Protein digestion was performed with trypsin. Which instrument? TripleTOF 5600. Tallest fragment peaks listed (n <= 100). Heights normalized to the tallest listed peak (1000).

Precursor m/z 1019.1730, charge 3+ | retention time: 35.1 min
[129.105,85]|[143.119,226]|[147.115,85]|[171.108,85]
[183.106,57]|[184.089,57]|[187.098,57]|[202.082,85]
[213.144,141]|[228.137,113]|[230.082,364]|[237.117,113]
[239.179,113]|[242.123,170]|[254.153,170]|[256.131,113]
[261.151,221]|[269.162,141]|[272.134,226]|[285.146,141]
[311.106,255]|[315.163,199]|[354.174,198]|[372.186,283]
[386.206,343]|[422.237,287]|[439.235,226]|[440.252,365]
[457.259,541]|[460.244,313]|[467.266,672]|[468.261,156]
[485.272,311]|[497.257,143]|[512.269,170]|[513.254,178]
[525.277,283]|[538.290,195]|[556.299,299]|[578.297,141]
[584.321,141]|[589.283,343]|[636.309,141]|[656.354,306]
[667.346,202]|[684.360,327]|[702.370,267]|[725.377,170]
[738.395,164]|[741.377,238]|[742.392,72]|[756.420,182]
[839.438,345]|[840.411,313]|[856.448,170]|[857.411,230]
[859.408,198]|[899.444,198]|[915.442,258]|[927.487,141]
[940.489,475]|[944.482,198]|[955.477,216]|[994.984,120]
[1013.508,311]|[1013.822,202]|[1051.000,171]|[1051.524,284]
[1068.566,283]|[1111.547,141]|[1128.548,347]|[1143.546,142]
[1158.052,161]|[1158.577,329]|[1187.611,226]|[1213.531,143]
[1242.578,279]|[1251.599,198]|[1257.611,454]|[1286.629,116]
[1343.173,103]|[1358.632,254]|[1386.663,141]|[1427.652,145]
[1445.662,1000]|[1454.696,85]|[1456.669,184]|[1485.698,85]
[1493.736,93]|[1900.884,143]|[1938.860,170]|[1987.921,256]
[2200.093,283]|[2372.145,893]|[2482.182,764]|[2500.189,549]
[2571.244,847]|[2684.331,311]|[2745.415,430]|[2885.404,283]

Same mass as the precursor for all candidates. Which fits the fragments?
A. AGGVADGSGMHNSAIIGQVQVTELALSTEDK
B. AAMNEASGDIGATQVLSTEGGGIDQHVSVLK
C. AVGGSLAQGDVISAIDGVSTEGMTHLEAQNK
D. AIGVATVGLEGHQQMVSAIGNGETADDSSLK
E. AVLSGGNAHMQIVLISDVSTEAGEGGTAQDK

Answer: C

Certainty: 99%
Ion assignments: y13 1445.662 | y23 2372.145 | y25 2571.244 | y24-H2O 2482.182 | b6-H2O 467.266 | y24 2500.189 | y8 940.489 | y11 1257.611 | y10 1128.548 | y7 839.438 | y5 589.283 | b8 684.360 | y4 460.244 | b6 485.272 | prec-NH3³⁺ 1013.508 | y26 2684.331 | b7 556.299 | b12-NH3 1051.524 | b5 372.186 | b12 1068.566 | y21 2200.093 | y29 2885.404 | y6 702.370 | y17²⁺ 915.442 | y19 1987.921 | y12 1358.632 | b9 741.377 | a2 143.119 | y2 261.151 | b11 955.477 | b8-NH3 667.346 | int(GGSL) 315.163 | b5-H2O 354.174 | b7-H2O 538.290 | y20²⁺ 1051.000 | y22²⁺ 1158.052 | y13-H2O 1427.652 | y18 1900.884 | a11 927.487 | b3 228.137 | b17-H2O 1493.736 | y1 147.115 | int(GGS) 202.082